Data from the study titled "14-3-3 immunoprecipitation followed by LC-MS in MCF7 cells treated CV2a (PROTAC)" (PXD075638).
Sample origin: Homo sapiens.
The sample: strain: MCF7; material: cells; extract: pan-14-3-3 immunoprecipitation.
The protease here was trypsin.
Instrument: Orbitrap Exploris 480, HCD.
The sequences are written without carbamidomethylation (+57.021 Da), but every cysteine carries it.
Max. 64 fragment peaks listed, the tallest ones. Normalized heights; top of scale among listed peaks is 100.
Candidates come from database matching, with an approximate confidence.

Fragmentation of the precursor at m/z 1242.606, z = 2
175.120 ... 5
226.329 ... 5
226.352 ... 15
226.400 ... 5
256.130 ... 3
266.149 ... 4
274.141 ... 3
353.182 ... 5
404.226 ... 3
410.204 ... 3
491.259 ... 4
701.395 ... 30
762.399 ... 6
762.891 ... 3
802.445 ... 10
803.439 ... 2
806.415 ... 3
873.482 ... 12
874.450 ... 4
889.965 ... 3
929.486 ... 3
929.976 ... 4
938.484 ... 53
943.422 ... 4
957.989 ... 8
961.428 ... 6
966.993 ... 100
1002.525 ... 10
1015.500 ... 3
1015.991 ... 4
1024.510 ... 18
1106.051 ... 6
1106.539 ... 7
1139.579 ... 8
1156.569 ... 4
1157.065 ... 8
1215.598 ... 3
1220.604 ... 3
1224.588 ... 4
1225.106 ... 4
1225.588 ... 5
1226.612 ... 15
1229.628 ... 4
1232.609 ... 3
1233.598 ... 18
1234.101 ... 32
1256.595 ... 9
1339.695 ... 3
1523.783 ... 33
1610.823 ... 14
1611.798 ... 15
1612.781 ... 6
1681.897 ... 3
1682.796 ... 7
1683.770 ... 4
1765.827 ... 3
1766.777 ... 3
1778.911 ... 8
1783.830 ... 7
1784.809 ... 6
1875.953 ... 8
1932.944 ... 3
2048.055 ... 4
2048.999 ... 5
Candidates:
* TATYN[+0.9840]GPPASPSLSHEATPLSQTR, 99%
Modifications: deamidation on N5
Chemical formula: C106H166N30O39
Theoretical neutral mass: 2483.1928 Da
Share of listed intensity explained: 78%
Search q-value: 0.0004
Protein match: MAP/microtubule affinity-regulating kinase 3 (MARK3, P27448)
Protein positions: 574-597
Organism: Homo sapiens
Measured neutral mass: 2483.197 Da
Peak assignments:
175.120  y1
256.130  b3-H2O
266.149  int(PPA)
274.141  b3
353.182  int(PPAS)
404.226  y3
491.259  y4
701.395  y6
762.399  y14²⁺
802.445  y7
873.482  y8
889.965  y17²⁺
929.486  y18-H2O²⁺
929.976  y18-NH3²⁺
938.484  y18²⁺
943.422  b10-H2O
957.989  y19-H2O²⁺
961.428  b10
966.993  y19²⁺
1002.525  y9
1015.500  y20-H2O²⁺
1015.991  y20-NH3²⁺
1024.510  y20²⁺
1106.051  y21²⁺
1139.579  y10
1156.569  y22²⁺
1157.065  y22²⁺ iso1
1226.612  y11
1233.598  p-H2O²⁺
1234.101  p-NH3²⁺
1339.695  y12
1523.783  y14
1610.823  y15
1765.827  b18-H2O
1766.777  b18-NH3
1778.911  y17
1783.830  b18
1875.953  y18